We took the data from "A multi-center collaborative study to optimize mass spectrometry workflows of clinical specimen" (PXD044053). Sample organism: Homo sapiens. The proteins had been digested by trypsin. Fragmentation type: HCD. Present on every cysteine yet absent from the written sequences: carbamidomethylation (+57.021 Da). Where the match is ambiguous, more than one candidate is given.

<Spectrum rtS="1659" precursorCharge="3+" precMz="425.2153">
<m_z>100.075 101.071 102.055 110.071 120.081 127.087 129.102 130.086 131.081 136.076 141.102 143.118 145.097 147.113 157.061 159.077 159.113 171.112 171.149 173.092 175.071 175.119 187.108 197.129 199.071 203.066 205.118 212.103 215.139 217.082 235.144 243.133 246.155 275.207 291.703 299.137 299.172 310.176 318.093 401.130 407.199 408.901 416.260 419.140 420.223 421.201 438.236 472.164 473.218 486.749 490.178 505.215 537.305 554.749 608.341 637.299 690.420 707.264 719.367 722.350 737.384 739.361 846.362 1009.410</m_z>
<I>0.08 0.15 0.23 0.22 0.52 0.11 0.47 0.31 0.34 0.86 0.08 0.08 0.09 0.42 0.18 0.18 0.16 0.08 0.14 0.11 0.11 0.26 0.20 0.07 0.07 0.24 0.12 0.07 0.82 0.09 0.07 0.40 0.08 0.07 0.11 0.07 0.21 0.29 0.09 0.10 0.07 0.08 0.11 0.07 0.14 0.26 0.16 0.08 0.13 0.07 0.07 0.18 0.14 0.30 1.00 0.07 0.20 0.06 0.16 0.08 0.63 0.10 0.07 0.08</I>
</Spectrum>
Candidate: VSDHIQWFNK
Posterior probability: 0.95
Elemental formula: C59H84N16O16
Precursor error: -0.8 ppm
Matched intensity: 23%
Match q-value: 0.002
Measured neutral mass: 1272.624 Da
Order taken from the database: V1-S2, H4-I5, Q6-F8
Fragment assignments: Q immonium (101.071), H immonium (110.071), F immonium (120.081), y1-H2O (129.102), y1-NH3 (130.086), y2++ (131.081), y1 (147.113), a2 (159.113), b2 (187.108), y7++ (486.749), y5 (722.350)